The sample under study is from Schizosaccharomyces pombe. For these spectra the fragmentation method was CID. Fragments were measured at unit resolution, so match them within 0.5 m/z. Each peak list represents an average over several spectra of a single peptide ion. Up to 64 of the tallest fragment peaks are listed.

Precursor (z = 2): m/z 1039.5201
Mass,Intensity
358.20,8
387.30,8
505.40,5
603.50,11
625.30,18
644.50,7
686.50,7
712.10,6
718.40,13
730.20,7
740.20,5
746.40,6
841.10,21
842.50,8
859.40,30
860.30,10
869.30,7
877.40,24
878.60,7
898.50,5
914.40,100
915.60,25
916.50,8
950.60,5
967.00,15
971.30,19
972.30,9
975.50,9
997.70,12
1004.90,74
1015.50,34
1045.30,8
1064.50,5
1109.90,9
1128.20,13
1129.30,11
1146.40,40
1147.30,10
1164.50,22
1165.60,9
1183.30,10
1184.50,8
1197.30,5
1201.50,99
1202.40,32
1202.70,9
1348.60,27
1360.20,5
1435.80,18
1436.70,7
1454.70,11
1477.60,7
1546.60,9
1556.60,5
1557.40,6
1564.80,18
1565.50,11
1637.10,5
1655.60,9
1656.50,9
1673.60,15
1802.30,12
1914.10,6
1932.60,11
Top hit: ATIDIESFWTPVDVVEEK 99%
Share of listed intensity explained: 61%
Cleavages seen: 9 of 17
Source protein: Uncharacterized protein C962.01 (SPCC962.01, O14065)
Protein's organism: Schizosaccharomyces pombe
Stretches of unproven order: A1-I5, P11-V12, E16-K18
Peak annotations: 387.30: y3-H2O, 603.50: y5, 625.30: b6-H2O, 718.40: y6, 730.20: b7, 859.40: b8-H2O, 860.30: b8-H2O isotope, 877.40: b8, 878.60: b8 isotope, 914.40: y8, 915.60: y8 isotope, 1015.50: y9, 1045.30: b9-H2O, 1146.40: b10-H2O, 1147.30: b10-H2O isotope, 1164.50: b10, 1165.60: b10 isotope, 1201.50: y10, 1202.40: y10 isotope, 1348.60: y11, 1435.80: y12, 1436.70: y12 isotope, 1556.60: b14-H2O, 1557.40: b14-H2O isotope, 1564.80: y13, 1673.60: b15, 1914.10: b17-H2O